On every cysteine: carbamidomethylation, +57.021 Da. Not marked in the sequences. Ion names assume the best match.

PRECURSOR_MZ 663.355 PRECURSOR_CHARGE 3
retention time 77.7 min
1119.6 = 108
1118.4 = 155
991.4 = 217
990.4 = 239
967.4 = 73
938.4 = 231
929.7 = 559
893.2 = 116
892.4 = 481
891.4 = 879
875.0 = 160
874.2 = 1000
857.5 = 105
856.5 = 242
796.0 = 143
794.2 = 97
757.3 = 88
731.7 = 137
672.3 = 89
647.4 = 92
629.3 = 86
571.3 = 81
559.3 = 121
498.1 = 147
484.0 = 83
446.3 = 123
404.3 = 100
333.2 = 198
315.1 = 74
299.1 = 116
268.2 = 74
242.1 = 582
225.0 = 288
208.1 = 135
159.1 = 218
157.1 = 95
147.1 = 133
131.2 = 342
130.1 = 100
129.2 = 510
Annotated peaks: 147.1 y1, 159.1 W immonium, 225.0 b2-NH3, 242.1 b2, 299.1 b3, 333.2 y2, 404.3 y3, 446.3 y7++, 629.3 y5-H2O, 647.4 y5, 672.3 y11-NH3++ or y11-H2O++, 731.7 y12++, 757.3 b7, 794.2 y6, 796.0 y13++, 874.2 y15++, 891.4 y7, 892.4 y7 iso1, 938.4 y16++, 990.4 y8, 1118.4 y9, 1119.6 y9 iso1
Putative peptide: IQGVETELKVPFNEAWK (prob. 99%)
Calculated mass: 1987.0415 Da
Backbone bonds with an ion: 14 of 16
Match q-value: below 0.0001

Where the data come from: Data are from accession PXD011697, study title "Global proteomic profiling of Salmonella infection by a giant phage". Species sampled: Salmonella phage SPN3US. Sample details: material: cells; medium: M9CA medium with glucose. The proteins had been digested by trypsin. The mass spectrometer used for acquisition was Orbitrap Fusion Lumos. MS2 resolution: low (0.5 m/z tolerance).